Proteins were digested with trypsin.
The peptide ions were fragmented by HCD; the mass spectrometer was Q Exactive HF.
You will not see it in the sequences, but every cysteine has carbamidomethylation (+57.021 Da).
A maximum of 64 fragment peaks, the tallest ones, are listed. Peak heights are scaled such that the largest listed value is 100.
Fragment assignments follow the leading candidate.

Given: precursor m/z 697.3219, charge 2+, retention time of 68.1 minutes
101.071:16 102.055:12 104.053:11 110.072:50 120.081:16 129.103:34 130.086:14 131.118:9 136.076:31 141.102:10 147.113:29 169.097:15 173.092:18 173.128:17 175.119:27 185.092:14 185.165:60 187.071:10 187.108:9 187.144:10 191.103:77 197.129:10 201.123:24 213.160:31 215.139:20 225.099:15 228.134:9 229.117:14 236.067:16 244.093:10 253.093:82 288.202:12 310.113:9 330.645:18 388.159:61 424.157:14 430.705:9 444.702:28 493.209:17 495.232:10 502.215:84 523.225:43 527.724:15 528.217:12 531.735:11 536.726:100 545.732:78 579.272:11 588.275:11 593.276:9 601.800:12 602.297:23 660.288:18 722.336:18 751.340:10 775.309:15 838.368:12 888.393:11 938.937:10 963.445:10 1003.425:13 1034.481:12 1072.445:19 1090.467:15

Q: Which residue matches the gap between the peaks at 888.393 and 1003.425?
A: The residue matching the gap of 115.032 is aspartate (D), residue mass 115.027.

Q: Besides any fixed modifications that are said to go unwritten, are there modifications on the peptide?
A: No modification to report.

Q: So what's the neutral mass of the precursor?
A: Applying (m/z − 1.00728) × 2 yields 1392.629 Da.

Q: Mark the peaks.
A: 191.103 is y2 +TA | 253.093 is b2 +DH | 310.113 is b3 +G | 424.157 is b4 +N | 523.225 is b5 +V | 660.288 is b6 +H | 330.645 is b6++ | 775.309 is b7 +D | 388.159 is b7++ | 888.393 is b8 +L | 444.702 is b8++ | 1003.425 is b9 +D | 502.215 is b9++ | 545.732 is b10++ +S | 173.092 is y2-H2O | 493.209 is b9-H2O++ | 1072.445 is b10-H2O | 536.726 is b10-H2O++ | 225.099 is a2 | 495.232 is a5 | 173.128 is int(SL-CO) | 187.144 is int(LT-CO) | 197.129 is int(LT-H2O) | 201.123 is int(SL) | 215.139 is int(LT) | 229.117 is int(DL) | 110.072 is immonium H

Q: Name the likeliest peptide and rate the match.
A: DHGNVHDLDSLTA [0.99]

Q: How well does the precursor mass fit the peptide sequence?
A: The theoretical value, m/z 697.3208, yields a relative error of +1.6 ppm.